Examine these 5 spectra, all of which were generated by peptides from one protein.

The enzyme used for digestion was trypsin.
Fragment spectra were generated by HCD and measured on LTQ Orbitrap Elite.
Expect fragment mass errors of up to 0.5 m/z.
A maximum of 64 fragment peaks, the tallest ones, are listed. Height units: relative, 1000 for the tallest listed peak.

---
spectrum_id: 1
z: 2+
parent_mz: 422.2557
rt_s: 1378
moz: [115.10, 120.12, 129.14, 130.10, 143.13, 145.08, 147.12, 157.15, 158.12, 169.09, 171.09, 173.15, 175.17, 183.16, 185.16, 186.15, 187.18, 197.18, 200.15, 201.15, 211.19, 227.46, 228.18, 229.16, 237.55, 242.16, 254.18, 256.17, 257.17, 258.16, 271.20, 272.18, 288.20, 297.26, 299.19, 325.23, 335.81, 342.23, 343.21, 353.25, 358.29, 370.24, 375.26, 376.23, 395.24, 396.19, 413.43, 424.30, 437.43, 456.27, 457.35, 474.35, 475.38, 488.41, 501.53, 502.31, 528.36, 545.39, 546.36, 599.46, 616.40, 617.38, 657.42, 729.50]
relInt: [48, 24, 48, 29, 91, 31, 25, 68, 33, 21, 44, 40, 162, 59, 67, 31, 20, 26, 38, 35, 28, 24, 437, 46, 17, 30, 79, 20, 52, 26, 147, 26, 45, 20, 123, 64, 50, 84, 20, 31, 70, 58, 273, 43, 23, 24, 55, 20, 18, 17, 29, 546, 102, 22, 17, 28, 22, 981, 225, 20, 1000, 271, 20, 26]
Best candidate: GGLAAVSLR
How sure: 99%
Fragment assignments:
  115.10 b2
  157.15 y1-H2O
  175.17 y1
  200.15 a3
  228.18 b3
  271.20 y2-NH3 or a4
  288.20 y2
  299.19 b4
  342.23 a5
  358.29 y3-NH3
  370.24 b5
  375.26 y3
  376.23 y3 M+1
  457.35 y4-NH3
  474.35 y4
  475.38 y4 M+1
  545.39 y5
  546.36 y5 M+1
  616.40 y6
  617.38 y6 M+1
  729.50 y7

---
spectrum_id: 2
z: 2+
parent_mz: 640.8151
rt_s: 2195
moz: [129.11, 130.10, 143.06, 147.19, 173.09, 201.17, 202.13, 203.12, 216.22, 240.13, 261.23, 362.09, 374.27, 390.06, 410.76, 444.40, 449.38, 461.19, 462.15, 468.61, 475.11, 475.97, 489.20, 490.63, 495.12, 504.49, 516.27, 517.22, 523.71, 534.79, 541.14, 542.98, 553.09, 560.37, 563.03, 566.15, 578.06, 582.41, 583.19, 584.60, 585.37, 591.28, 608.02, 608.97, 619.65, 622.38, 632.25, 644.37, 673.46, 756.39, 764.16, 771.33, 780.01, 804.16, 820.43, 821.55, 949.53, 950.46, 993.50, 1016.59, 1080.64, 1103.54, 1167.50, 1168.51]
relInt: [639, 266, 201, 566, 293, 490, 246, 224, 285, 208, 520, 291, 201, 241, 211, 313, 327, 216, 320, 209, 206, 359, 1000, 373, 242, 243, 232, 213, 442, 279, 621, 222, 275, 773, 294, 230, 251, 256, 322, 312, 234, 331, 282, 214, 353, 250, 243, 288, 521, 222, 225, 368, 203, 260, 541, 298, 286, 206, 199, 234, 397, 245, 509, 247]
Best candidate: ISMEM[Oxidation]LADINK
How sure: 99%
Fragment assignments:
  129.11 y1-H2O
  147.19 y1
  173.09 a2
  201.17 b2
  261.23 y2
  374.27 y3
  410.76 y7++
  461.19 b4
  489.20 y4
  541.14 y9++
  560.37 y5
  584.60 y10++
  673.46 y6
  820.43 y7
  821.55 y7 M+1
  949.53 y8
  950.46 y8 M+1
  1080.64 y9
  1167.50 y10
  1168.51 y10 M+1

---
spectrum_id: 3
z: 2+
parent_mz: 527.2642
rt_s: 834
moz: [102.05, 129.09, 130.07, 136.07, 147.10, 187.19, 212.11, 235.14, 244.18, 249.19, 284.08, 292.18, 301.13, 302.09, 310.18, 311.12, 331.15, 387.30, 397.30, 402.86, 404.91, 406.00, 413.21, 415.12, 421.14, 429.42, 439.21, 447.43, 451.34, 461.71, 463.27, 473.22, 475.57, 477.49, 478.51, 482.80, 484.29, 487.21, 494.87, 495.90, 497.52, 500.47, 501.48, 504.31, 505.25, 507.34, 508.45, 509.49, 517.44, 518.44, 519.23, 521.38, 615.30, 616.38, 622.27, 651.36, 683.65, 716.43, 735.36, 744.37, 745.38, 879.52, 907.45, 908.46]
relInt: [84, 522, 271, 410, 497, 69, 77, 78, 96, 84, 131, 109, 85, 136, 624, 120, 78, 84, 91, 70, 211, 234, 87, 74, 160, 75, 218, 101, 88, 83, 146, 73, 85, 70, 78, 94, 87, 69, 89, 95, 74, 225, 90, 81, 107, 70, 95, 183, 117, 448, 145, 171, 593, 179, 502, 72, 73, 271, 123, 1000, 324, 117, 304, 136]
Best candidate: RTELDEYK
How sure: 98%
Fragment assignments:
  129.09 a1
  136.07 imm(Y)
  147.10 y1
  292.18 y2-H2O
  310.18 y2
  387.30 b3
  439.21 y3
  518.44 precursor-H2O++
  615.30 b5
  616.38 b5 M+1
  744.37 b6
  745.38 b6 M+1
  907.45 b7
  908.46 b7 M+1

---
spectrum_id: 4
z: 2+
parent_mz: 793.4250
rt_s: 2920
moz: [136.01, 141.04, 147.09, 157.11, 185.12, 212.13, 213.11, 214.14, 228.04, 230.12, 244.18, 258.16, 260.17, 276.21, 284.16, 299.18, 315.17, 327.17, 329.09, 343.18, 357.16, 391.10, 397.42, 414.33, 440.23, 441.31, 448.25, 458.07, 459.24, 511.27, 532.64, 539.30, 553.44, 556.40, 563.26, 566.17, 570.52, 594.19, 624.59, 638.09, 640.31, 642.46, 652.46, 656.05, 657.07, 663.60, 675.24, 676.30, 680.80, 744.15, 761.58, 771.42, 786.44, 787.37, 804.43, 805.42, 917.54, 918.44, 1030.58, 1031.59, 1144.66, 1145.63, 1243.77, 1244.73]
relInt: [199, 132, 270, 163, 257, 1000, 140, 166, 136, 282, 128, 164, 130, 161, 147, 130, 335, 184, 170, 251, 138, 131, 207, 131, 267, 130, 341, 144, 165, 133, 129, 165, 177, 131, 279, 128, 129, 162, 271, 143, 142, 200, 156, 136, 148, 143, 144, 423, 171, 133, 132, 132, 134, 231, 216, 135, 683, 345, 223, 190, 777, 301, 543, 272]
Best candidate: GTAIVNLLQLDGDEK
How sure: 99%
Fragment assignments:
  141.04 b2-H2O
  147.09 y1
  212.13 b3-H2O
  230.12 b3
  258.16 y2-H2O
  276.21 y2
  315.17 a4
  343.18 b4
  391.10 y3
  414.33 a5
  448.25 y4
  459.24 y8++
  539.30 b6-NH3
  556.40 b6
  563.26 y5
  652.46 b7-NH3
  676.30 y6
  786.44 y7-H2O
  787.37 y7-NH3
  804.43 y7
  805.42 y7 M+1
  917.54 y8
  918.44 y8 M+1
  1030.58 y9
  1144.66 y10
  1145.63 y10 M+1
  1243.77 y11
  1244.73 y11 M+1

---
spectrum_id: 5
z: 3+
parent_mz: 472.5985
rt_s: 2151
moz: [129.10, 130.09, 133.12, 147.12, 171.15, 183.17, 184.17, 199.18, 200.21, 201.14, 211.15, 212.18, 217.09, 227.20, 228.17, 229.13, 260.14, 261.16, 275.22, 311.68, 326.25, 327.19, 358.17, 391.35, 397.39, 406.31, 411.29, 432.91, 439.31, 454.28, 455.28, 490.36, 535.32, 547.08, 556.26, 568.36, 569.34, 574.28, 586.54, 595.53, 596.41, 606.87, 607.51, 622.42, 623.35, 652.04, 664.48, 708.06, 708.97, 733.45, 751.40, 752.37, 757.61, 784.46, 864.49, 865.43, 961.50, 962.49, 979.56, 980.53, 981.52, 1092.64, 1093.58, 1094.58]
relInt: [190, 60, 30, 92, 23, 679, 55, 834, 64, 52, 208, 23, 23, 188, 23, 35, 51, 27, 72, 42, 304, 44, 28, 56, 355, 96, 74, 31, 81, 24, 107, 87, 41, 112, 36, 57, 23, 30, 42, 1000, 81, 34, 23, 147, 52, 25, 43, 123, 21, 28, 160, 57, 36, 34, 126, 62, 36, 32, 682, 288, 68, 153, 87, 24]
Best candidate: IIPIDIESEMKK
How sure: 99%
Fragment assignments:
  129.10 y1-H2O
  147.12 y1
  199.18 a2
  227.20 b2
  275.22 y2
  311.68 y5++
  397.39 y10+++
  406.31 y3
  490.36 y8++
  535.32 y4
  547.08 y9++
  595.53 y10++
  622.42 y5
  623.35 y5 M+1
  652.04 y11++
  751.40 y6
  752.37 y6 M+1
  864.49 y7
  865.43 y7 M+1
  961.50 y8-H2O
  979.56 y8
  980.53 y8 M+1
  1092.64 y9
  1093.58 y9 M+1

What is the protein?
DNA gyrase subunit A (gyrA, B8I2A6, Ruminiclostridium cellulolyticum).

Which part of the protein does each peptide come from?
IIPIDIESEMKK (10-21), ISMEMLADINK (132-142), GTAIVNLLQLDGDEK (589-603), GGLAAVSLR (642-650), RTELDEYK (728-735).

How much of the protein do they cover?
7%, that is 55 of 840 residues.